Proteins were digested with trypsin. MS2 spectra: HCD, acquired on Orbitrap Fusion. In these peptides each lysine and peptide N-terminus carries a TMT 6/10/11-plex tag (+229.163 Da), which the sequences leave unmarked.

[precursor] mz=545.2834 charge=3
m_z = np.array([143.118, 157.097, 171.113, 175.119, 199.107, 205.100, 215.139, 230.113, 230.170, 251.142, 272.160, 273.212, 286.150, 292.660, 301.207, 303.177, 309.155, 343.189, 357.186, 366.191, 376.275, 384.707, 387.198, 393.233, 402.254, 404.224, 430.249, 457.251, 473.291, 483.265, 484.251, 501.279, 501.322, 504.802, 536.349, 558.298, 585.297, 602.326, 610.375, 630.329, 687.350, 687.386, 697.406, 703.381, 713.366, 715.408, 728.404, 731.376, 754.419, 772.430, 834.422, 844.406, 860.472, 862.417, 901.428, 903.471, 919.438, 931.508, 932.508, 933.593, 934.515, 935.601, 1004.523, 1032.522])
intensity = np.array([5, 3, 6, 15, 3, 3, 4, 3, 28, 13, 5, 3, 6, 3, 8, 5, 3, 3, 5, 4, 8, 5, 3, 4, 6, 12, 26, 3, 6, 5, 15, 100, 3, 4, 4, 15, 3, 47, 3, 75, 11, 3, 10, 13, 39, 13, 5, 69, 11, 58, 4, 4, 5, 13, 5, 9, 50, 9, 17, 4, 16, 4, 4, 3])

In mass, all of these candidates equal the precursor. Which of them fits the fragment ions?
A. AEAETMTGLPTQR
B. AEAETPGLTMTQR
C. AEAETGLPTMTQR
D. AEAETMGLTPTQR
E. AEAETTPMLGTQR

Result: D, AEAETMGLTPTQR. b and y ions matched in the spectrum: 13 for A, 10 for B, 10 for C, 16 for D and 10 for E.

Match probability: 99%
Labelled peaks: {"internal-GL-CO": 143.118, "internal-GL": 171.113, "y1": 175.119, "internal-TP": 199.107, "internal-LT": 215.139, "internal-TQ": 230.113, "tag ion": 230.170, "y4^2+": 251.142, "internal-GLT": 272.160, "a1": 273.212, "y2-NH3": 286.150, "y5-H2O^2+": 292.660, "b1": 301.207, "y2": 303.177, "y3-NH3": 387.198, "a2": 402.254, "y3": 404.224, "b2": 430.249, "a3": 473.291, "y4-H2O": 483.265, "y4-NH3": 484.251, "y5-NH3": 585.297, "y5": 602.326, "b4": 630.329, "a5": 703.381, "b5-H2O": 713.366, "y6": 715.408, "b5": 731.376, "y7-H2O": 754.419, "y7": 772.430, "a6": 834.422, "b6-H2O": 844.406, "b6": 862.417, "b7-H2O": 901.428, "y8": 903.471, "b7": 919.438, "y9": 1004.523, "b8": 1032.522}